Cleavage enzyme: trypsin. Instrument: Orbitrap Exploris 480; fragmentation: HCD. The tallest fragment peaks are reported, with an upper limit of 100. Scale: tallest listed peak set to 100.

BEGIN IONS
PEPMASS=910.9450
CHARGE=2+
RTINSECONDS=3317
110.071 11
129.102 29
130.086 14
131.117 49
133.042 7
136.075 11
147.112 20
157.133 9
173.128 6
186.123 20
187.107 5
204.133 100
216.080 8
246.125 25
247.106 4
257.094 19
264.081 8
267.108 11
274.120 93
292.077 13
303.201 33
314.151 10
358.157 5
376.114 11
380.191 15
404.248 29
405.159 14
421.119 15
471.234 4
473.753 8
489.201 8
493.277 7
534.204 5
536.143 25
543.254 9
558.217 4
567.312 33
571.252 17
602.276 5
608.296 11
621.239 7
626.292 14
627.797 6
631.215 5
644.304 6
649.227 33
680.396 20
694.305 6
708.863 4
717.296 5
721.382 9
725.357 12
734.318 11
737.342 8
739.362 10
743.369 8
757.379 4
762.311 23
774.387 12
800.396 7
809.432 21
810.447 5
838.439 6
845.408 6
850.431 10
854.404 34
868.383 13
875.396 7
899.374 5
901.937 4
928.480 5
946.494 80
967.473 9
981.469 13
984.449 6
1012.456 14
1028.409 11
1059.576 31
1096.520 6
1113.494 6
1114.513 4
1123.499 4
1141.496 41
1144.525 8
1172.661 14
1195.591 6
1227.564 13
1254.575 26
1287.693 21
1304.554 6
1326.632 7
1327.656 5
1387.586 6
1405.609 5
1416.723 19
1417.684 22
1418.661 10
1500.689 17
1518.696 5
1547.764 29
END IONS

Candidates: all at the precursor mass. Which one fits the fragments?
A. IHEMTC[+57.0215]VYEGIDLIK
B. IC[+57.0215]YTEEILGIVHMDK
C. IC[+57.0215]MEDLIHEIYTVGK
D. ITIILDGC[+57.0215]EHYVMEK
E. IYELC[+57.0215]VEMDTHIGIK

C. b and y ions that find a matching peak: 3 for A, 5 for B, 29 for C, 2 for D and 2 for E.

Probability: 0.99
Peaks accounted for: y(1) 147.112; y(2) 204.133; y(3) 303.201; y(4) 404.248; y(5) 567.312; y(6) 680.396; y(7) 809.432; y(8) 946.494; y(8)(2+) 473.753; y(9) 1059.576; y(10) 1172.661; y(11) 1287.693; y(12) 1416.723; y(12)(2+) 708.863; y(13) 1547.764; y(13)(2+) 774.387; y(14)(2+) 854.404; b(2) 274.120; b(3) 405.159; b(4) 534.204; b(5) 649.227; b(6) 762.311; b(7) 875.396; b(8) 1012.456; b(9) 1141.496; b(9)(2+) 571.252; b(10) 1254.575; b(10)(2+) 627.797; b(12) 1518.696; y(1)-H2O 129.102; y(1)-NH3 130.086; y(2)-H2O 186.123; y(2)-NH3 187.107; y(8)-H2O 928.480; y(14)-H2O(2+) 845.408; b(5)-H2O 631.215; b(9)-H2O 1123.499; b(12)-H2O 1500.689; a(2) 246.125; a(6) 734.318; a(9) 1113.494; precursor-H2O(2+) 901.937; internal-C[+57.0215]M-CO 264.081; internal-HE 267.108; internal-C[+57.0215]M 292.077; internal-EDL 358.157; internal-MED 376.114; internal-IHE 380.191; internal-C[+57.0215]ME 421.119; internal-MEDL 489.201; internal-LIHE 493.277; internal-C[+57.0215]MED 536.143; internal-HEIY 543.254; H immonium 110.071; C(cam) immonium 133.042; Y immonium 136.075